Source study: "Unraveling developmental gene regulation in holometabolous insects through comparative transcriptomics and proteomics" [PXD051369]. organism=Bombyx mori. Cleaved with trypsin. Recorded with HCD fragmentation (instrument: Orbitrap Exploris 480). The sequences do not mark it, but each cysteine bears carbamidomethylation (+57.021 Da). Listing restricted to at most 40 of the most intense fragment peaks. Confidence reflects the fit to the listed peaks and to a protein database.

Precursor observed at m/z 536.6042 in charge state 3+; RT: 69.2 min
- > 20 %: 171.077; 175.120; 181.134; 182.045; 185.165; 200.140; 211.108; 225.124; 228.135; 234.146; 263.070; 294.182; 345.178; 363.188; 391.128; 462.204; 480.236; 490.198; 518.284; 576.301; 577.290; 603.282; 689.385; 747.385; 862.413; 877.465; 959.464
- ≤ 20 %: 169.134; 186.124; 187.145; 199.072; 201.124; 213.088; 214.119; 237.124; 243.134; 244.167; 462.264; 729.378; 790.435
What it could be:
1. DM(ox)QVLQSTLNVESK (99%)
PTMs: oxidation on M2
Molecular formula: C66H114N18O26S
Error: +2.2 ppm
Explained intensity: 42%
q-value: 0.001
Measured neutral mass: 1606.791 Da
Residues the ladder does not order: D1-M2, N10-V11, S13-K14
Explained peaks: b2-CH4SO at 199.072 | y2 at 234.146 | b2 at 263.070 | y3-H2O at 345.178 | y3 at 363.188 | b3 at 391.128 | a4 at 462.204 | b4 at 490.198 | y5 at 576.301 | b5 at 603.282 | y6 at 689.385 | y7 at 790.435 | y8 at 877.465